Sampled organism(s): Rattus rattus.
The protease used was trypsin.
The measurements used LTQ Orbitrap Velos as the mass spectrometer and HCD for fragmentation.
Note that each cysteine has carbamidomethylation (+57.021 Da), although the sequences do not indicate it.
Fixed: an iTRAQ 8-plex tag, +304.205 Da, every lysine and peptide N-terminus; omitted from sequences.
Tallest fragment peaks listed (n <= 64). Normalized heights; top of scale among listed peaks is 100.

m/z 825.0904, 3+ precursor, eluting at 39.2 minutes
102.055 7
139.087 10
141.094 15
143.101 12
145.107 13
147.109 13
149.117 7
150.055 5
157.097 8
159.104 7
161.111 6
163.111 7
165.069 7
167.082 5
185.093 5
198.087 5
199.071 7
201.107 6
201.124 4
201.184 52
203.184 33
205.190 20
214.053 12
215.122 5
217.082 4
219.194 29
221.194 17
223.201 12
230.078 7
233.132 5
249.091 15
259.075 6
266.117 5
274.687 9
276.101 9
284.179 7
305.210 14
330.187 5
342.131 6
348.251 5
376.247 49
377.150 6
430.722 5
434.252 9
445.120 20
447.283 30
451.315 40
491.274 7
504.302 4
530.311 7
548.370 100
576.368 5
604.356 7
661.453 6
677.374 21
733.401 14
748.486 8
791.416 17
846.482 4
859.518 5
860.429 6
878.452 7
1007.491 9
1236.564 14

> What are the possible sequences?
AATENSENDITM[+15.9949]QSLPK
Est. probability: 99%

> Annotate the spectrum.
E immonium 102.055; SE-H2O internal 199.071; SL internal 201.124; SE internal 217.082; ND internal 230.078; TM[+15.9949] internal 249.091; y2++ 274.687; M[+15.9949]Q internal 276.101; intact tag 305.210; a1+ 348.251; b1+ 376.247; TM[+15.9949]Q internal 377.150; b2+ 447.283; y1+ 451.315; y2+ 548.370; y3+ 661.453; b4+ 677.374; y4+ 748.486; b5+ 791.416; y5-NH3+ 859.518; b6-H2O+ 860.429; b6+ 878.452; b7+ 1007.491; b9+ 1236.564

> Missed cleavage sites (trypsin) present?
No site was missed.